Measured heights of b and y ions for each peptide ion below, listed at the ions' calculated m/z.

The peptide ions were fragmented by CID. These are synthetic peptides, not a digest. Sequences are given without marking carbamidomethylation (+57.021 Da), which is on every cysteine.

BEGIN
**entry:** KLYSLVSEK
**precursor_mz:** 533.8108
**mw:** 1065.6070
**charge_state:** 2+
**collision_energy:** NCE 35
242.186; 55 (b2),
246.644; 11 (b4^2),
363.187; 122 (y3),
405.250; 44 (b3),
462.256; 67 (y4),
492.282; 22 (b4),
575.340; 44 (y5),
605.366; 33 (b5),
662.372; 189 (y6),
704.434; 111 (b6),
791.466; 33 (b7),
825.435; 999 (y7),
920.509; 133 (b8),
938.519; 955 (y8)
END

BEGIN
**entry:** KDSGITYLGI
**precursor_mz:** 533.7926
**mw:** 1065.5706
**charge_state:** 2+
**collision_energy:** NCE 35
189.123; 270 (y2),
244.129; 20 (b2),
302.207; 180 (y3),
331.161; 10 (b3),
383.193; 20 (b7^2),
388.183; 10 (b4),
439.735; 70 (b8^2),
465.271; 200 (y4),
468.245; 150 (b9^2),
501.267; 969 (b5),
566.318; 749 (y5),
602.314; 260 (b6),
679.403; 20 (y6),
736.424; 40 (y7),
765.378; 360 (b7),
823.456; 60 (y8),
878.462; 999 (b8),
935.483; 529 (b9)
END

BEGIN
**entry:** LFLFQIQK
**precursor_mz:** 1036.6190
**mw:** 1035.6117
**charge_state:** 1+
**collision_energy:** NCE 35
374.244; 380 (b3),
388.255; 310 (y3),
516.314; 320 (y4),
521.312; 290 (b4),
649.371; 889 (b5),
663.382; 639 (y5),
762.455; 999 (b6),
776.466; 559 (y6),
890.513; 310 (b7),
923.535; 120 (y7)
END

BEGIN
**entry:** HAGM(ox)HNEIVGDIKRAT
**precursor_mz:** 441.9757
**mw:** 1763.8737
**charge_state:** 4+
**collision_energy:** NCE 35
209.103; 20 (b2),
238.153; 10 (y4^2),
275.613; 30 (b5^2),
294.695; 999 (y5^2),
332.635; 50 (b6^2),
347.204; 60 (y3),
380.719; 10 (y7^2),
397.156; 90 (b7^2),
413.160; 30 (b4),
430.253; 40 (y8^2),
430.868; 30 (b12^3),
453.698; 110 (b8^2),
475.299; 110 (y4),
486.795; 100 (y9^2),
503.232; 80 (b9^2),
519.600; 60 (y14^3),
531.743; 30 (b10^2),
543.279; 110 (y15^3),
549.279; 30 (b15^3),
550.219; 20 (b5),
551.317; 90 (y10^2),
589.256; 470 (b11^2),
608.338; 70 (y11^2),
760.431; 10 (y7),
793.305; 10 (b7)
END

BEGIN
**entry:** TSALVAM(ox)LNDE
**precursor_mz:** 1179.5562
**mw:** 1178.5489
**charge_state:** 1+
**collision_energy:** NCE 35
472.277; 60 (b5),
490.214; 160 (y4),
543.314; 70 (b6),
637.250; 400 (y5),
690.349; 300 (b7),
708.287; 739 (y6),
803.433; 509 (b8),
807.355; 230 (y7),
917.476; 350 (b9),
920.439; 290 (y8),
991.477; 250 (y9),
1032.503; 999 (b10)
END

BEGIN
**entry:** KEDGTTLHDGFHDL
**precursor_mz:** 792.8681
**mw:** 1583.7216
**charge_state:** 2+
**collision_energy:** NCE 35
258.145; 20 (b2),
373.172; 110 (b3),
384.188; 100 (y3),
531.241; 50 (b5),
578.275; 20 (y10^2),
588.278; 280 (y5),
601.278; 30 (b11^2),
606.786; 40 (y11^2),
632.289; 60 (b6),
664.299; 40 (y12^2),
669.807; 300 (b12^2),
703.305; 150 (y6),
727.321; 999 (b13^2),
728.821; 250 (y13^2),
745.373; 150 (b7),
840.363; 240 (y7),
882.432; 210 (b8),
953.448; 70 (y8),
997.458; 340 (b9),
1054.495; 100 (y9),
1155.543; 20 (y10),
1201.548; 180 (b11),
1212.564; 240 (y11),
1327.591; 80 (y12),
1338.607; 10 (b12),
1456.634; 20 (y13)
END

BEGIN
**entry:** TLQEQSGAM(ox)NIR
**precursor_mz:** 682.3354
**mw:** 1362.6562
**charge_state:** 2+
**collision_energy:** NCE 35
215.139; 40 (b2),
288.203; 70 (y2),
343.198; 90 (b3),
402.246; 200 (y3),
446.719; 20 (y8^2),
472.240; 160 (b4),
549.281; 300 (y4),
575.269; 999 (y10^2),
600.299; 210 (b5),
620.318; 170 (y5),
631.812; 30 (y11^2),
677.340; 20 (y6),
687.331; 40 (b6),
744.352; 40 (b7),
764.372; 849 (y7),
815.389; 90 (b8),
892.431; 420 (y8),
962.425; 90 (b9),
1021.473; 470 (y9),
1076.468; 50 (b10),
1149.532; 130 (y10),
1189.552; 190 (b11)
END

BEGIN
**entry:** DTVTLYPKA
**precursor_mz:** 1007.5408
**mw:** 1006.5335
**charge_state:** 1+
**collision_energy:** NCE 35
315.203; 639 (y3),
316.150; 23 (b3),
417.198; 105 (b4),
478.266; 871 (y4),
530.282; 302 (b5),
591.350; 232 (y5),
692.398; 302 (y6),
693.345; 790 (b6),
790.398; 46 (b7),
791.466; 128 (y7),
892.514; 999 (y8),
918.493; 116 (b8)
END

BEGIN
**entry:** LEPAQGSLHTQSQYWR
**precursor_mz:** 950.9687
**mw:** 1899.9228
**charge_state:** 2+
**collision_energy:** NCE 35
524.262; 20 (y3),
739.352; 40 (y5),
745.860; 20 (y12^2),
781.379; 10 (y13^2),
796.420; 20 (b8),
829.905; 999 (y14^2),
867.411; 40 (y6),
894.427; 10 (y15^2),
933.479; 90 (b9),
968.458; 80 (y7),
1034.526; 20 (b10),
1105.517; 100 (y8),
1162.585; 20 (b11),
1218.601; 30 (y9),
1305.633; 10 (y10),
1362.655; 70 (y11),
1377.676; 10 (b13),
1490.714; 10 (y12),
1726.818; 20 (b15)
END

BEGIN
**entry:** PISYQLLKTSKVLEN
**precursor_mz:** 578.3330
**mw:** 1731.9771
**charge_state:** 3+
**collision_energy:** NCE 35
211.144; 40 (b2),
375.187; 10 (y3),
459.766; 30 (y8^2),
474.256; 20 (y4),
516.308; 20 (y9^2),
522.808; 20 (b9^2),
566.324; 120 (b10^2),
589.298; 10 (b5),
602.351; 10 (y5),
630.372; 10 (b11^2),
679.906; 20 (b12^2),
689.383; 60 (y6),
702.382; 40 (b6),
718.411; 50 (y12^2),
736.448; 40 (b13^2),
761.927; 999 (y13^2),
790.430; 80 (y7),
800.969; 80 (b14^2),
815.466; 40 (b7),
818.469; 160 (y14^2),
918.525; 30 (y8)
END

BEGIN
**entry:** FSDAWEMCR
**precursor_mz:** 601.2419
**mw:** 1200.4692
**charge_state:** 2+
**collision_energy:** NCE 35
175.119; 40 (y1),
235.108; 120 (b2),
335.150; 180 (y2),
350.135; 200 (b3),
391.160; 40 (y5^2),
421.172; 260 (b4),
426.678; 20 (y6^2),
466.190; 420 (y3),
484.192; 40 (y7^2),
527.708; 30 (y8^2),
595.233; 789 (y4),
607.251; 110 (b5),
736.294; 150 (b6),
781.312; 999 (y5),
852.349; 230 (y6),
867.334; 90 (b7),
967.376; 490 (y7),
1027.365; 60 (b8),
1054.408; 100 (y8)
END

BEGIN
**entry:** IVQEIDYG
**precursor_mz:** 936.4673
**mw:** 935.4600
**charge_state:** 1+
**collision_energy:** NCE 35
467.214; 10 (y4),
470.261; 120 (b4),
583.345; 180 (b5),
596.256; 20 (y5),
698.372; 310 (b6),
724.315; 60 (y6),
861.435; 999 (b7)
END

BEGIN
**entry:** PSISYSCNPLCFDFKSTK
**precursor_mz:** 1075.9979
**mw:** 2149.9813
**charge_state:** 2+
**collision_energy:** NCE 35
335.193; 100 (y3),
385.208; 33 (b4),
463.287; 67 (y4),
548.271; 67 (b5),
573.287; 33 (y9^2),
610.356; 566 (y5),
621.813; 17 (y10^2),
635.304; 50 (b6),
725.383; 200 (y6),
758.850; 33 (y12^2),
795.334; 50 (b7),
802.366; 83 (y13^2),
872.451; 350 (y7),
883.897; 200 (y14^2),
908.905; 117 (b15^2),
909.377; 283 (b8),
927.413; 583 (y15^2),
952.421; 100 (b16^2),
983.956; 183 (y16^2),
1002.945; 150 (b17^2),
1006.430; 67 (b9),
1027.472; 233 (y17^2),
1032.482; 932 (y8),
1119.514; 100 (b10),
1145.566; 67 (y9),
1242.619; 999 (y10),
1279.545; 83 (b11),
1356.662; 316 (y11),
1426.613; 133 (b12),
1516.692; 250 (y12),
1541.640; 483 (b13),
1603.724; 450 (y13),
1688.708; 50 (b14),
1766.788; 150 (y14),
1816.803; 150 (b15),
1853.820; 100 (y15)
END

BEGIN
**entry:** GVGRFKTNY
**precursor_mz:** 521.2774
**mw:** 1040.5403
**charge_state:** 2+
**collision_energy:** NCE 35
157.097; 27 (b2),
182.081; 53 (y1),
296.124; 120 (y2),
323.195; 13 (b6^2),
370.220; 186 (b4),
373.719; 120 (b7^2),
397.172; 107 (y3),
430.741; 373 (b8^2),
443.233; 213 (y7^2),
492.767; 40 (y8^2),
525.267; 27 (y4),
645.383; 999 (b6),
672.335; 67 (y5),
746.431; 186 (b7),
860.474; 40 (b8),
885.458; 186 (y7)
END